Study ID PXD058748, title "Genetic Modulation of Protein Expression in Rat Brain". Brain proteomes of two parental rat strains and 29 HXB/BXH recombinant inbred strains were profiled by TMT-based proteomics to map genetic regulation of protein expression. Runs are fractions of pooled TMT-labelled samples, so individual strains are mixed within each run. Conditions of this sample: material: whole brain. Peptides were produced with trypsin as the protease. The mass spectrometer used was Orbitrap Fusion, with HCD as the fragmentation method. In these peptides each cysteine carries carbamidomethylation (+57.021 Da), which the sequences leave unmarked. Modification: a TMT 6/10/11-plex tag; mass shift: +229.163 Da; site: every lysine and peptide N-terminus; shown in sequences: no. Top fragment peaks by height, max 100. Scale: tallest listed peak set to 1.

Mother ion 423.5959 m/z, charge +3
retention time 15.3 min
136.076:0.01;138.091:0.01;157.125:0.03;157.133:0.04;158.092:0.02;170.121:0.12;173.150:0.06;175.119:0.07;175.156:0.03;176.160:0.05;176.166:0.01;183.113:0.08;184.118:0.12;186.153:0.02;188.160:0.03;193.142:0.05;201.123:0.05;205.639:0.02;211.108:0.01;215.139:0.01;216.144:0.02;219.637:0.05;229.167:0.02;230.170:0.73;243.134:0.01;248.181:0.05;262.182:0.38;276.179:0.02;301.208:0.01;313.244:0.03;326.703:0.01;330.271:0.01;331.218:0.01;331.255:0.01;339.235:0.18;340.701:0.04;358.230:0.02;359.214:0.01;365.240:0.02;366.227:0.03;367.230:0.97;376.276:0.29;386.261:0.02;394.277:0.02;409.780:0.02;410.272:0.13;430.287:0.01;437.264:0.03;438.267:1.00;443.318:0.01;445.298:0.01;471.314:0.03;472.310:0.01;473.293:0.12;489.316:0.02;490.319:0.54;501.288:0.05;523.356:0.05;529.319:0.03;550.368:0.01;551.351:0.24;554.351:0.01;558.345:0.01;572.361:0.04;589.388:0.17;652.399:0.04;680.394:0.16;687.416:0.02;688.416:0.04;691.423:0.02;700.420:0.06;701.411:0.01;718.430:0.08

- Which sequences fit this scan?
  * HAIEVNK (confident, 99%)

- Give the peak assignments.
  b1++ 184.118; internal-IE-CO 215.139; b2++ 219.637; tag ion 230.170; internal-IE 243.134; b3++ 276.179; a1+ 339.235; b4++ 340.701; b1+ 367.230; y1+ 376.276; a2+ 410.272; b2+ 438.267; y2-H2O+ 472.310; y2-NH3+ 473.293; y2+ 490.319; a3+ 523.356; b3+ 551.351; y3-NH3+ 572.361; y3+ 589.388; a4+ 652.399; b4+ 680.394; y4-H2O+ 700.420; y4-NH3+ 701.411; y4+ 718.430

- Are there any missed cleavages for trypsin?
  No.

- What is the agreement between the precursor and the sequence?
  Calculation gives m/z 423.5957, hence an error of +0.4 ppm.